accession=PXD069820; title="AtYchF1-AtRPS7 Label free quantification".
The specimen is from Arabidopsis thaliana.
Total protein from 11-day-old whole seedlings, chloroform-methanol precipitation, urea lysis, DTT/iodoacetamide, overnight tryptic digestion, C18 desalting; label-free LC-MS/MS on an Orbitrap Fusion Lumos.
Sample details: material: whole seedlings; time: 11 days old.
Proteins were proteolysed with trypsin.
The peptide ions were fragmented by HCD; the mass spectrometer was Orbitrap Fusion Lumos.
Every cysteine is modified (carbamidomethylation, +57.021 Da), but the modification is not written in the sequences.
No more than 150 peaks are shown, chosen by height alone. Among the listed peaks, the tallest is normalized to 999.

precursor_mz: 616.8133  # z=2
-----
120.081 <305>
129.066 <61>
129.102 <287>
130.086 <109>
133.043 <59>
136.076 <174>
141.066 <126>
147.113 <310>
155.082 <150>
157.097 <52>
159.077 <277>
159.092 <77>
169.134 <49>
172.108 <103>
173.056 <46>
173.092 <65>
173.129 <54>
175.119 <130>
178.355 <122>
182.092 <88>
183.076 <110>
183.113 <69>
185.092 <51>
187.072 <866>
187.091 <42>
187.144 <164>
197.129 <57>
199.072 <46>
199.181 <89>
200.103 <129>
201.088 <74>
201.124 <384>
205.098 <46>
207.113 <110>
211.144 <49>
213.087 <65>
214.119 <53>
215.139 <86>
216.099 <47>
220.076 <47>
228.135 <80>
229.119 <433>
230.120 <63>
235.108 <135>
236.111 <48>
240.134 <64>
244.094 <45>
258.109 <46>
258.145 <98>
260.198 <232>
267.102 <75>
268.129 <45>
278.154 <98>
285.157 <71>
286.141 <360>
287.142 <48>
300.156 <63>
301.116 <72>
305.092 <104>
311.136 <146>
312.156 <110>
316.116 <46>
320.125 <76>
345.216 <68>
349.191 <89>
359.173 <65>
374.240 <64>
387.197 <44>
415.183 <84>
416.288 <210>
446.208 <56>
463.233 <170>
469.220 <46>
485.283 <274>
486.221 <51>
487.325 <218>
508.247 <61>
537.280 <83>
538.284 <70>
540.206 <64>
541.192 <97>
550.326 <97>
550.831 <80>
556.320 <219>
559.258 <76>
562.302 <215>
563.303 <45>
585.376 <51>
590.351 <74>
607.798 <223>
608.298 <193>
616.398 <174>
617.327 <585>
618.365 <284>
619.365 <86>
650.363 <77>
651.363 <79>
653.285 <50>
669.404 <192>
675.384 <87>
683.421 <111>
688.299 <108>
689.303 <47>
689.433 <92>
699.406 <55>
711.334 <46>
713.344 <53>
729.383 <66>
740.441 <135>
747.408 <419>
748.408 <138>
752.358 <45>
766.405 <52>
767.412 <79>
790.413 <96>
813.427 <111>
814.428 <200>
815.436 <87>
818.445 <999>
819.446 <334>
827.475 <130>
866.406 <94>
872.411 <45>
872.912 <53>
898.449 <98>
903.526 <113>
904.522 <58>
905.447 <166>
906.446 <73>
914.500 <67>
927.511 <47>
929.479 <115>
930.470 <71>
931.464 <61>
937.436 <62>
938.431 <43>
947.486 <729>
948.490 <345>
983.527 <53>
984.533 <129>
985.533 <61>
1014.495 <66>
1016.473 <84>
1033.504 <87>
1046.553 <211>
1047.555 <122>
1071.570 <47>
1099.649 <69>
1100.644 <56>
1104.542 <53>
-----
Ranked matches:
#1 GEVEAEMAGVLK, probability 99%
Precursor mass error: +0.2 ppm
Intensity explained: 36%
Backbone bonds with an ion: 8 of 11
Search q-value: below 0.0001
Observed mass: 1231.612 Da
Annotation: y1 at 147.113, y2 at 260.198, y4 at 416.288, y5 at 487.325, y7 at 747.408, y8 at 818.445, y9 at 947.486, y10 at 1046.553, b2 at 187.072, b3 at 286.141, b4 at 415.183, b5 at 486.221, y1-H2O at 129.102, y1-NH3 at 130.086, y9-H2O at 929.479, y9-NH3 at 930.470, b3-H2O at 268.129, a2 at 159.077, a3 at 258.145, int. AGV at 228.135, int. VEA at 300.156, int. MAGV at 359.173, b3 M+1 at 287.142, y7 M+1 at 748.408, y8 M+1 at 819.446, y9 M+1 at 948.490, y10 M+1 at 1047.555